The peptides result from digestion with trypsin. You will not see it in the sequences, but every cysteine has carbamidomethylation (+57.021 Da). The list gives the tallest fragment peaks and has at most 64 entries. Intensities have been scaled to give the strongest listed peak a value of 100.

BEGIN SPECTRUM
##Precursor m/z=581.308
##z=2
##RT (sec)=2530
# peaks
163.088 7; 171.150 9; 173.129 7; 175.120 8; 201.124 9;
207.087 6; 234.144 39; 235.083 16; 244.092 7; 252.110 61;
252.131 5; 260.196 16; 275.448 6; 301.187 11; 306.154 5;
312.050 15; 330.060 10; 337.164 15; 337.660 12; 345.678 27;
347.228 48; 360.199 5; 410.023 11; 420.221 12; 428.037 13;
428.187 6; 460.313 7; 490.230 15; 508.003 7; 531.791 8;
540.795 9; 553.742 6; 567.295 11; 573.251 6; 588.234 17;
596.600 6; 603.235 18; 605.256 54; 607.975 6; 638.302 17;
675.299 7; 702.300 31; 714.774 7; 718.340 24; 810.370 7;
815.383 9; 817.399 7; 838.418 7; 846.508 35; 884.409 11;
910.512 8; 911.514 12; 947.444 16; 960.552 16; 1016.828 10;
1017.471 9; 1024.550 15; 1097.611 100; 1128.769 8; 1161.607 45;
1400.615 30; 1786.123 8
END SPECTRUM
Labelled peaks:
  235.08 b2-NH3
  252.11 b2
  260.20 y2
  347.23 y3
  460.31 y4
  603.24 b5
  638.30 b6-CH4SO
  702.30 b6
  815.38 b7
  838.42 b8-CH4SO
  846.51 y8-CH4SO
  884.41 b8-H2O
  910.51 y8
  960.55 y9-CH4SO
  1024.55 y9
  1161.61 precursor
Potential peptides:
  HNGM[+15.9949]FVISIK, probability 99%
Mods: oxidation on M4
Formula: C52H84N14O14S
Intensity explained: 36%
Backbone bonds with an ion: 6 of 9
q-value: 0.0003
Measured neutral mass: 1160.601 Da
Stretches of unproven order: G3-F5, I9-K10